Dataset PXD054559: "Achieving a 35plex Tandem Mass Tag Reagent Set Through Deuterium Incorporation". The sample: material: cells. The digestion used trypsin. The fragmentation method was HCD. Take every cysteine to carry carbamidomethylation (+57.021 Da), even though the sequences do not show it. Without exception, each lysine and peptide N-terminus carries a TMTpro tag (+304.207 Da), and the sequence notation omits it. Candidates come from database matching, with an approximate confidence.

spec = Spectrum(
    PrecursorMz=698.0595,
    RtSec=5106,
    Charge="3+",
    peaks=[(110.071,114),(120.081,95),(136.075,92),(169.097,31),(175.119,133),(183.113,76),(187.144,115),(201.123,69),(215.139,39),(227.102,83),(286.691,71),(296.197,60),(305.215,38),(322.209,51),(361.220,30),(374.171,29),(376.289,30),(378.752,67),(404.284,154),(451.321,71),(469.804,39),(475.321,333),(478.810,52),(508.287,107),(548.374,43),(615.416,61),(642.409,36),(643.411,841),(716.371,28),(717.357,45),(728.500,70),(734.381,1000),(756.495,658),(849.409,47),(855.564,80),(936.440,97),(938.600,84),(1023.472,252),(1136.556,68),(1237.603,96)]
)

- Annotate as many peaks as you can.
  175.119 (y1), 361.220 (y3), 508.287 (y4), 734.381 (y6), 849.409 (y7), 936.440 (y8), 1023.472 (y9), 1136.556 (y10), 1237.603 (y11), 404.284 (b1), 475.321 (b2), 643.411 (b4), 756.495 (b5), 855.564 (b6), 716.371 (y6-H2O), 717.357 (y6-NH3), 938.600 (b7-H2O), 376.289 (a1), 615.416 (a4), 728.500 (a5), 169.097 (internal-AP), 183.113 (internal-VT-H2O), 187.144 (internal-TL-CO), 201.123 (internal-VT), 215.139 (internal-TL), 227.102 (internal-PE), 374.171 (internal-PEF), 120.081 (imm. F), 305.215 (tag ion)

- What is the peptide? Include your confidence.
  VAPALVTLSSDPEFSVR (confidence 99%)

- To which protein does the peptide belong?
  RAB11-binding protein RELCH (RELCH, Q9P260), residues 1004 to 1020.

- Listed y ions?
  y1, y3, y4, y6, y7, y8, y9, y10 and y11.

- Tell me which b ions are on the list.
  b1, b2, b4, b5 and b6.